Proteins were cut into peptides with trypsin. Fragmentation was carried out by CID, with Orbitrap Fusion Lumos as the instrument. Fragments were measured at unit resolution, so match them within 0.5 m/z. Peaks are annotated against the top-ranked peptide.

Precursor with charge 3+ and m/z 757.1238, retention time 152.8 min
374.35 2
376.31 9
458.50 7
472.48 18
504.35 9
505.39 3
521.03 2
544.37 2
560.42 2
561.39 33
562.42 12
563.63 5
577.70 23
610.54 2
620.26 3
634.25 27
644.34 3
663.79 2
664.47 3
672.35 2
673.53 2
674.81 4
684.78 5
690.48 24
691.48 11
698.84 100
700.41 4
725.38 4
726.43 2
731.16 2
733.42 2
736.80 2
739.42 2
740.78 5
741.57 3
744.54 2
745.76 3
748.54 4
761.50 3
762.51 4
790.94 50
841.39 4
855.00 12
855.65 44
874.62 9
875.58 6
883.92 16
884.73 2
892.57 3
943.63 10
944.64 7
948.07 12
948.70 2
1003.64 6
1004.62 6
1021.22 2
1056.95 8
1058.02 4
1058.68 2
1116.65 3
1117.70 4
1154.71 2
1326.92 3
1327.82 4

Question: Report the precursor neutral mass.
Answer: 2268.350 Da; that is (m/z − 1.00728) times 3.

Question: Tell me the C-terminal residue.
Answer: K, lysine.

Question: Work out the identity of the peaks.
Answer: 376.31 -> y1; 472.48 -> b4++; 504.35 -> y2; 505.39 -> y2 13C; 561.39 -> y3; 562.42 -> y3 13C; 577.70 -> b6++; 634.25 -> b7++; 672.35 -> y4-H2O; 690.48 -> y4; 691.48 -> y4 13C; 698.84 -> b8++; 744.54 -> y5-NH3; 761.50 -> y5; 790.94 -> b10++; 855.00 -> b11++; 874.62 -> y6; 875.58 -> y6 13C; 883.92 -> b12++; 943.63 -> b4; 944.64 -> b4 13C; 1003.64 -> y7; 1116.65 -> y8; 1326.92 -> y10

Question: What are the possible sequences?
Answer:
  (+229.16)-C(+57.02)K(+229.16)PVPLLELAEGQK(+229.16) - confident, 99%

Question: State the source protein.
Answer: Protein NEDD1 (NEDD1, Q8NHV4), residues 66 to 79.

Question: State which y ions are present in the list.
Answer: y1, y2, y3, y4, y5, y6, y7, y8 and y10.

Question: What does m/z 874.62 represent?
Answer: m/z 874.62 is y6: the last 6 residues (LAEGQK), charge 1+.